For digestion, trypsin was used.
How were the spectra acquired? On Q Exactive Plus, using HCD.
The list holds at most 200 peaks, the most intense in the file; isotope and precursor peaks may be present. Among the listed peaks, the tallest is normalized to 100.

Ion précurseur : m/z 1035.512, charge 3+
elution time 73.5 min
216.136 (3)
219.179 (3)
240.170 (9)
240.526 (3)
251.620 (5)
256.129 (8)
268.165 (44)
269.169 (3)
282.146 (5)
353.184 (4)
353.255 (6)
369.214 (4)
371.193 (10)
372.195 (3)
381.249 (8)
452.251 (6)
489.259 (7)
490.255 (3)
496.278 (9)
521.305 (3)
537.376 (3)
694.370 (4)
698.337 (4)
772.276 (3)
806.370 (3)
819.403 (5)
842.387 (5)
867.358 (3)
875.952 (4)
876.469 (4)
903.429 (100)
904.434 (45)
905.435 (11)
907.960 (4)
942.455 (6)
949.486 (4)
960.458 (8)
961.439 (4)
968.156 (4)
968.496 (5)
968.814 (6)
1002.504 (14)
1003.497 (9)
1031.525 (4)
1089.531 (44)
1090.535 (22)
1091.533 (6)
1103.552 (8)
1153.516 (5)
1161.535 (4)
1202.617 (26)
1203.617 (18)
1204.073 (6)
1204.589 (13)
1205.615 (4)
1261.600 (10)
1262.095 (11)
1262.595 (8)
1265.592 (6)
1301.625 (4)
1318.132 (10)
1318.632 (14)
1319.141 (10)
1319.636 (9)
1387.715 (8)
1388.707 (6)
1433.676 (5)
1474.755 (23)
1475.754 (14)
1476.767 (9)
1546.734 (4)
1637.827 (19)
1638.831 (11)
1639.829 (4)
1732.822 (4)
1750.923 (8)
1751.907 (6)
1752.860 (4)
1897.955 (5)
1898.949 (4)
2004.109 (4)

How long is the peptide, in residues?
It contains 27 residues.

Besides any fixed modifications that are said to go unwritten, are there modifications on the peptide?
Yep: carbamidomethylation on K17.

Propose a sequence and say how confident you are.
TTPAVLDSDGSYFLYSK[Carbamidomethyl]LSVPTSEWQR
Chance of being right: 90%

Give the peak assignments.
- 903.429: y7
- 904.434: y7 isotope
- 1089.531: y9
- 268.165: int(PAV)
- 1202.617: y10
- 1474.755: y12
- 1090.535: y9 isotope
- 1637.827: y13
- 1203.617: y10 isotope
- 1475.754: y12 isotope
- 1002.504: y8
- 1318.632: y22^2 isotope
- 1262.095: y21^2 isotope
- 1638.831: y13 isotope
- 905.435: y7 2nd isotope
- 1318.132: y22^2
- 371.193: b4
- 1261.600: y21^2
- 1319.141: y22^2 2nd isotope
- 1319.636: y22^2 3rd isotope
- 496.278: int(PAVLD)
- 1476.767: y12 2nd isotope
- 1387.715: y11
- 1262.595: y21^2 2nd isotope
- 381.249: int(PAVL)
- 1750.923: y14
- 489.259: y3
- 1204.073: y20^2
- 1091.533: y9 2nd isotope
- 452.251: b5-H2O
- 1388.707: y11 isotope
- 282.146: b3-H2O
- 1897.955: y15
- 819.403: y13^2
- 1898.949: y15 isotope
- 694.370: y11^2
- 949.486: y15^2
- 353.184: b4-H2O
- 1639.829: y13 2nd isotope
- 369.214: int(TPAV)
- 875.952: y14^2
- 269.169: int(PAV) isotope
- 806.370: y6
- 372.195: b4 isotope

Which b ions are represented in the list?
b4.

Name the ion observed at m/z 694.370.
The identity of the m/z 694.370 peak is y11^2: the last 11 residues (KLSVPTSEWQR), charge 2+.

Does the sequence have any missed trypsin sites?
Missed cleavages: none.